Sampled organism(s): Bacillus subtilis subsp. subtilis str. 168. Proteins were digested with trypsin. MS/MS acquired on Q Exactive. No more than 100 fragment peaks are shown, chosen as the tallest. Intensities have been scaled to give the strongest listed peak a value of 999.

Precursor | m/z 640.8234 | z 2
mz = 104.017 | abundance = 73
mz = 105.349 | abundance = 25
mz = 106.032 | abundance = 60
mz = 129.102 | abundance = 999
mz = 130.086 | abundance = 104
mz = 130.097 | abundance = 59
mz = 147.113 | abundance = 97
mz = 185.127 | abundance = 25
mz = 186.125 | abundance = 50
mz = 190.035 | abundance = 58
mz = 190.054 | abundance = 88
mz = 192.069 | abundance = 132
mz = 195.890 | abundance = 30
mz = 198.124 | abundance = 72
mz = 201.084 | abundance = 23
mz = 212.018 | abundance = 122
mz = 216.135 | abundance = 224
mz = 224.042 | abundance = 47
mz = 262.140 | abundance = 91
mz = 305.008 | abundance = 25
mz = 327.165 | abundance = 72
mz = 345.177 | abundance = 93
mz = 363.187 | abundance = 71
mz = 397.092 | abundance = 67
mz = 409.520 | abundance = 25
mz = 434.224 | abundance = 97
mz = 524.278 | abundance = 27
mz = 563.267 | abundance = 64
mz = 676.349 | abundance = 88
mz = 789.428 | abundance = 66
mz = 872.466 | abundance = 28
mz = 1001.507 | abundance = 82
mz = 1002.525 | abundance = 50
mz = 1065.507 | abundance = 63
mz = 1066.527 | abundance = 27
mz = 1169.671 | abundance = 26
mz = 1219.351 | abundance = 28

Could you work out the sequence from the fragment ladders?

The precursor's neutral mass is 1279.632 Da, given m/z 640.8234 and charge 2+.

y ions, from the C-terminus, starting at water plus a proton (19.018):
y1 147.113: +128.095 = K
y2 262.140: +115.027 = D
y3 363.187: +101.047 = T
y4 434.224: +71.037 = A
y5 563.267: +129.043 = E
y6 676.349: +113.082 = L/I
y7 789.428: +113.079 = L/I
y9 1065.507: +276.079 = possibly E + M(+15.99) (order not shown)
MH+ exceeds the last y ion by 215.13, corresponding to possibly K + S (order not shown)

b series (read from the N-terminus; start 1.007, a proton):
b2 216.135: +215.128 = possibly K + S (order not shown)
b3 345.177: +129.042 = E

The complement of y 789.428 lies 147.04 from b 345.177: M(+15.99)

Result: {215.128}EM[Oxidation]LLEATDK, incomplete where a mass is shown. L = Leu or Ile.

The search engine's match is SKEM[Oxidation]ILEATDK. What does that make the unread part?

215.128 Da is SK, whose residues add up to 215.127.
Peptide mass: 1279.633 Da (calculated).

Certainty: very high
Fragment assignments:
ion	m/z
y1-H2O	129.102
b2	216.135
y1-NH3	130.086
y1	147.113
y4	434.224
b3	345.177
y2	262.140
y6	676.349
b9-H2O	1001.507
b2-H2O	198.124
b3-H2O	327.165
y3	363.187
y7	789.428
y5	563.267
y9	1065.507
y8-CH4SO	872.466